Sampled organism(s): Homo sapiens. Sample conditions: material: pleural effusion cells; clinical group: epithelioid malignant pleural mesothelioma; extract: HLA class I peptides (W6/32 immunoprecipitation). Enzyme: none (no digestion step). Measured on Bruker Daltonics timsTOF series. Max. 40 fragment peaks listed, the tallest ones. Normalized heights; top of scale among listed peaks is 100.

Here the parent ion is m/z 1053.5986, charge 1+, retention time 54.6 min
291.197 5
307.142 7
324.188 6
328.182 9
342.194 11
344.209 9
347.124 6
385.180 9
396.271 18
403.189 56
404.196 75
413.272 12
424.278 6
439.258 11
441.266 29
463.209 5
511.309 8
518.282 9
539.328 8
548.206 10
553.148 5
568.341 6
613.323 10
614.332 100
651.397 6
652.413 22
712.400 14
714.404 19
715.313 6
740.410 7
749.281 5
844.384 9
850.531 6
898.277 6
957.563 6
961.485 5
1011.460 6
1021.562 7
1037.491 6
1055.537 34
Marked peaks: 342.194 b3; 385.180 y3-H2O; 403.189 y3; 413.272 a4; 441.266 b4; 613.323 y5; 651.397 b6; 712.400 y6
Candidates, best first:
- EVIVPLPTW, high
Modifications: none | Formula: C52H80N10O13 | Theoretical neutral mass: 1052.5906 Da | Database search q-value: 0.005 | Protein: ATPase MORC2 (MORC2, Q9Y6X9) | Residues: 142-150 | Organism: Homo sapiens | Neutral mass: 1052.591 Da | Residues whose order the peaks leave open: E1-I3, P5-L6, P7-W9